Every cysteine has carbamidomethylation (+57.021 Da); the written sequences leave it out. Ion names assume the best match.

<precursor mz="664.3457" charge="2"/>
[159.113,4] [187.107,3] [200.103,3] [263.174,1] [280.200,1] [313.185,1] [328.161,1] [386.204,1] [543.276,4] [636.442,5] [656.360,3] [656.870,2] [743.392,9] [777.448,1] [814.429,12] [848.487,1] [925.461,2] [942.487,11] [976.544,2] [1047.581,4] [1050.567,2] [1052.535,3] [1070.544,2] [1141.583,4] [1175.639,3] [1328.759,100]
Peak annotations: 159.113: a2, 187.107: b2, 313.185: y2, 328.161: int(AQQ), 386.204: b4, 543.276: y4, 656.360: y5, 743.392: y6, 814.429: y7, 925.461: y8-NH3, 942.487: y8, 1052.535: y9-H2O, 1070.544: y9, 1141.583: y10
Putative peptide: SVAQQASLTEQR[+10.0083]
P(correct): 99%
Lower-ranked matches: none
Modified residues: a heavy SILAC label on R12
Calculated monoisotopic mass: 1326.6767 Da
Explained intensity: 33%
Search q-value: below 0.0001
Protein: Rap1 GTPase-GDP dissociation stimulator 1 (RAP1GDS1, P52306)
Species: Homo sapiens
Stretches of unproven order: S1-V2, T9-E10, Q11-R12

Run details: Sample origin: Homo sapiens. Protease: trypsin. Acquisition instrument: Orbitrap Fusion Lumos. Where isotope peaks gave a fragment's charge, it was converted to its singly charged m/z.